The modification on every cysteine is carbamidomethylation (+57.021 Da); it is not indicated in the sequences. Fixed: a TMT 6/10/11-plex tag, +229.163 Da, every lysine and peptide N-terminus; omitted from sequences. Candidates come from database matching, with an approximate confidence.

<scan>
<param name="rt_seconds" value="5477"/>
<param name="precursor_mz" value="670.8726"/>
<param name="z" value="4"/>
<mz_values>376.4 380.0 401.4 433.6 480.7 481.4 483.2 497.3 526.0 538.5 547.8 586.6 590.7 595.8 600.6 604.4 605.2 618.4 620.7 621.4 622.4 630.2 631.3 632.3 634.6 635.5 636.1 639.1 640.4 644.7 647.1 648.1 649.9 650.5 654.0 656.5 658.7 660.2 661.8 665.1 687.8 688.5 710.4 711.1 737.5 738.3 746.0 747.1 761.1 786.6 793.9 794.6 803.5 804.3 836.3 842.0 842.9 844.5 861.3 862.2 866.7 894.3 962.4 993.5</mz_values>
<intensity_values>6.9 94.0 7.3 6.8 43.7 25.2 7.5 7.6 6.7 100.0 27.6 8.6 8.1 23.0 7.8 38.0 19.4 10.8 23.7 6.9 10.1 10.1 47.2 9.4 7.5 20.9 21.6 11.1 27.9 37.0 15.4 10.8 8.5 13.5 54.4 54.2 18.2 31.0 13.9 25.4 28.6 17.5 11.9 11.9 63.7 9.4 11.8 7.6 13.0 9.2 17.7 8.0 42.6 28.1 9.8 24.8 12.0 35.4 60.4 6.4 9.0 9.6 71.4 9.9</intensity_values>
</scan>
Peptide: RFYPTVTIVIADDSDKPER 0.99
Chemical formula: C115[13C]8H196N28[15N]2O36; Intensity explained: 54%; Bonds covered: 10 of 18; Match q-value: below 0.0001; Neutral mass: 2679.461 Da
Peak assignments: 380.0 (y4²⁺); 401.4 (y3); 480.7 (y6²⁺); 497.3 (b6²⁺); 538.5 (y7²⁺); 547.8 (b7²⁺); 604.4 (b8²⁺); 631.3 (y9²⁺); 654.0 (b9²⁺); 687.8 (y10²⁺); 710.4 (b10²⁺); 737.5 (y11²⁺); 746.0 (b11²⁺); 793.9 (y12²⁺); 803.5 (b12²⁺); 844.5 (y13²⁺); 861.3 (b13²⁺); 894.3 (y14²⁺ or b5); 962.4 (b15²⁺); 993.5 (b6)

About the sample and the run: The sample was taken from Mus musculus. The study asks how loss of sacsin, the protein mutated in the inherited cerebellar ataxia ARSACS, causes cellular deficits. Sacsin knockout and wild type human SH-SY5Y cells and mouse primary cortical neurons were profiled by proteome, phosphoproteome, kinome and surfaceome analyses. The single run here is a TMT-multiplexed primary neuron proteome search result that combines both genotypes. Protease used: trypsin. Spectra were acquired by CID fragmentation. Fragment masses are of low resolution, good to about 0.5 m/z.